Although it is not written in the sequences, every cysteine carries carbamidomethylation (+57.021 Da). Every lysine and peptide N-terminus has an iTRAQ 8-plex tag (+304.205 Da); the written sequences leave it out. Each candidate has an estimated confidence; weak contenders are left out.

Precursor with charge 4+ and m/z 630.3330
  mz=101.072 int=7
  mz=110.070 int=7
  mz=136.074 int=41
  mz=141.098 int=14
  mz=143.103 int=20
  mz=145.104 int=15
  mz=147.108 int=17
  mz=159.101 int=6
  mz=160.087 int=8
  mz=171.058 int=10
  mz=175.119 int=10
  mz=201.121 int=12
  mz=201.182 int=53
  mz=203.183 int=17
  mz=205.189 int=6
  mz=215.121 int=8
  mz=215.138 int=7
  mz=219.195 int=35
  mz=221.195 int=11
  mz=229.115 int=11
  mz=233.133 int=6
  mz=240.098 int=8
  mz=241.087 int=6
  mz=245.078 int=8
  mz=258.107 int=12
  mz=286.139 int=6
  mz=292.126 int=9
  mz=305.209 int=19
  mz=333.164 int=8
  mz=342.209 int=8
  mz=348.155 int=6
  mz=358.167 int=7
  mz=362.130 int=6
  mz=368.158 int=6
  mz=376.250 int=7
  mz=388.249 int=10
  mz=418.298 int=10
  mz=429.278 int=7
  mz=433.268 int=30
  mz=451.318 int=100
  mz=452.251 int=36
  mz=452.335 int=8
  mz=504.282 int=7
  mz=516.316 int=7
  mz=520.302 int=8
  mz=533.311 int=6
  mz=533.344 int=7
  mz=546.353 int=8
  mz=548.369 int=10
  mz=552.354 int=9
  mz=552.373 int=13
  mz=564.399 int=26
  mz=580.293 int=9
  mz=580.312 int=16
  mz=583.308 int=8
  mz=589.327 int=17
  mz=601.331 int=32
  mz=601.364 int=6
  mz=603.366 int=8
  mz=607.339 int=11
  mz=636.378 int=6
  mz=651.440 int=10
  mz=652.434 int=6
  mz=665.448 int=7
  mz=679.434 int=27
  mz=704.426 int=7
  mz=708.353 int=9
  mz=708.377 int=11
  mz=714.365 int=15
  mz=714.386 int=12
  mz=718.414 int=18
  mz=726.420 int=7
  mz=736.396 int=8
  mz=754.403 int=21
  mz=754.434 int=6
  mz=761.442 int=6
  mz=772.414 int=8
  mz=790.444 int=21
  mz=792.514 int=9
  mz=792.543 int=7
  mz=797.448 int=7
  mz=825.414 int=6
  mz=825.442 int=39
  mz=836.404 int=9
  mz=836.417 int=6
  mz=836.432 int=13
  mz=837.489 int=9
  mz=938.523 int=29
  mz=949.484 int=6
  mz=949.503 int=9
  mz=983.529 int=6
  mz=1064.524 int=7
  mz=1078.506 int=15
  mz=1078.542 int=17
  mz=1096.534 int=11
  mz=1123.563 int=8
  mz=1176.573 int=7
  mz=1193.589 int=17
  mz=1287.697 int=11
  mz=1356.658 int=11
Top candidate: M(ox)QQQLDEYQELLDIK, 99%
Modifications: oxidation on M1 | Formula: C96[13C]14H180N26[15N]2O36S | Bonds covered: 12 of 14 | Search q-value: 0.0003 | Species: Mus musculus | Neutral mass: 2517.303 Da | Order taken from the database: Q9-L11
Matched peaks:
- y1 +K, 451.318
- y2 +I, 564.399
- y3 +D, 679.434
- y4 +L, 792.514
- b1 +M(ox), 452.251
- b2 +Q, 580.312
- b3 +Q, 708.377
- b4 +Q, 836.417
- b5 +L, 949.503
- b6 +D, 1064.524
- b7 +E, 1193.589
- b8 +Y, 1356.658
- y4-NH3²⁺, 388.249
- b7-NH3, 1176.573
- immonium Q, 101.072
- immonium Y, 136.074

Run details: Organism of origin: Mus musculus. Recorded for this sample: material: cultured fibroblast cells; time: 24 h treatment; medium: DMEM with 10% fetal bovine serum; mixed in run: normal NIH-3T3 and Ras-transformed NIH-3T3 cells treated with vehicle (DMSO), geldanamycin, PU-H71 or pochoxime A. The proteins were cleaved with trypsin. Acquisition instrument: TripleTOF 5600.